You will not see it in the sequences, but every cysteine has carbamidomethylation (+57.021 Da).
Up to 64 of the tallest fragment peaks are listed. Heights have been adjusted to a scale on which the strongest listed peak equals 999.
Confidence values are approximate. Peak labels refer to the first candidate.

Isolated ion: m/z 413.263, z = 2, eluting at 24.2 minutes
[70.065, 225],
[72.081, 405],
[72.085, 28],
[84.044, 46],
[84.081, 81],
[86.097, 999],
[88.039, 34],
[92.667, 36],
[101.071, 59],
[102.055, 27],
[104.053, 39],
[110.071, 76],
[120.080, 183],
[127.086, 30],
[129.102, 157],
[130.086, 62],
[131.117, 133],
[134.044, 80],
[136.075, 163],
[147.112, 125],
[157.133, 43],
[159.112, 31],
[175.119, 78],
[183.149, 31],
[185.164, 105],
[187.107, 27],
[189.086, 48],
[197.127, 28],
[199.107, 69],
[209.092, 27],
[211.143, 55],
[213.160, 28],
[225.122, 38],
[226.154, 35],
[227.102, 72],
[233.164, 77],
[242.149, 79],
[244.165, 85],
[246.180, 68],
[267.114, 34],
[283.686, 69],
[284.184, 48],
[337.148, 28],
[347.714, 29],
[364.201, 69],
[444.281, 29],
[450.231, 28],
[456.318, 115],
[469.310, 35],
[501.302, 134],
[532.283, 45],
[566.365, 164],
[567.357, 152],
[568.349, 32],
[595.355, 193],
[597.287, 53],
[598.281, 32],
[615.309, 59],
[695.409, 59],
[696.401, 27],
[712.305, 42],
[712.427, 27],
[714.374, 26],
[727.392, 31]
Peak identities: y1 147.112; y2 246.180; y4 456.318; y6 712.427; b2 242.149; y1-H2O 129.102; y1-NH3 130.086; y6-NH3 695.409; b2-NH3 225.122; b4-NH3 450.231; internal PL-CO 183.149; internal LV-CO 185.164; internal PL 211.143; internal LV 213.160; P immonium 70.065; V immonium 72.081; Q-NH3 immonium 84.044; K-NH3 immonium 84.081; L/I immonium 86.097; Q immonium 101.071
Match: LQQPLVK, probability 75%

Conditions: Sample origin: Homo sapiens. Recorded for this sample: material: saliva. Digestion protease: trypsin. Setup: Q Exactive, HCD.